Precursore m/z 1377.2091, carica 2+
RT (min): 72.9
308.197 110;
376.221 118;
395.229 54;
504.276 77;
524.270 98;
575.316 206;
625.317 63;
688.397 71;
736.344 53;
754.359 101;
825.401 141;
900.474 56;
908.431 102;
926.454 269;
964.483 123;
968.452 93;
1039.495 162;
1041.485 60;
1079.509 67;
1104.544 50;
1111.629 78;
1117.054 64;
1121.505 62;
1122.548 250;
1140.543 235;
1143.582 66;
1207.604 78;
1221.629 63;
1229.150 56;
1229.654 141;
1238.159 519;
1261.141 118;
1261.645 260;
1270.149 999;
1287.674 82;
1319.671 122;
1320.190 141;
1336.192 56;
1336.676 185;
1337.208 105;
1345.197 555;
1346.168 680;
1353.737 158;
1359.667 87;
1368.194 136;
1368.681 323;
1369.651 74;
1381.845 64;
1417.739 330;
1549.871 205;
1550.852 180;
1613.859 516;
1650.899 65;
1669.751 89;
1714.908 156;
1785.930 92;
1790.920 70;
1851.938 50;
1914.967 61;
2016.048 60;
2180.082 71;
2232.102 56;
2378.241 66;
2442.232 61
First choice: DVPPLSETEATPVPIKDM[Oxidation]EIAQTQK
Match confidence: 99%
Molecular formula: C119H197N29O43S
Precursor mass error: +7.1 ppm
Matched intensity: 69%
Bond coverage: 17 of 24
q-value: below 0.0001
Order not shown by the fragments: P4-L5, S6-E7, P12-V13, P14-I15, M18-E19, T23-K25
Assignments: 376.221 -> y3 | 504.276 -> y4 | 575.316 -> y5 | 688.397 -> y6 | 964.483 -> y8 | 1079.509 -> y9 | 1207.604 -> y10 | 1417.739 -> y12 | 1613.859 -> y14 | 1714.908 -> y15 | 1785.930 -> y16 | 1914.967 -> y17 | 2016.048 -> y18 | 2232.102 -> y20 | 2442.232 -> y22 | 1221.629 -> y22++ | 1270.149 -> y23++ | 1319.671 -> y24++ | 968.452 -> b9 | 1039.495 -> b10 | 1140.543 -> b11 | 1336.676 -> b13 | 900.474 -> y8-CH4SO | 1353.737 -> y12-CH4SO | 1650.899 -> y15-CH4SO | 2378.241 -> y22-CH4SO | 1238.159 -> y23-CH4SO++ | 1261.141 -> y23-H2O++ | 1261.645 -> y23-NH3++ | 1122.548 -> b11-H2O | 1117.054 -> b21-NH3++ | 1345.197 -> p-CH4SO++ | 1368.194 -> p-H2O++ | 1368.681 -> p-NH3++ | 308.197 -> int PPL | 395.229 -> int PPLS | 524.270 -> int PPLSE | 625.317 -> int PPLSET

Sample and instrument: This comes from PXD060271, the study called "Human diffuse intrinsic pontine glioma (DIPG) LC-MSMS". This one is from Homo sapiens. Protease for the digest: trypsin. Which instrument and fragmentation? Q Exactive HF and HCD.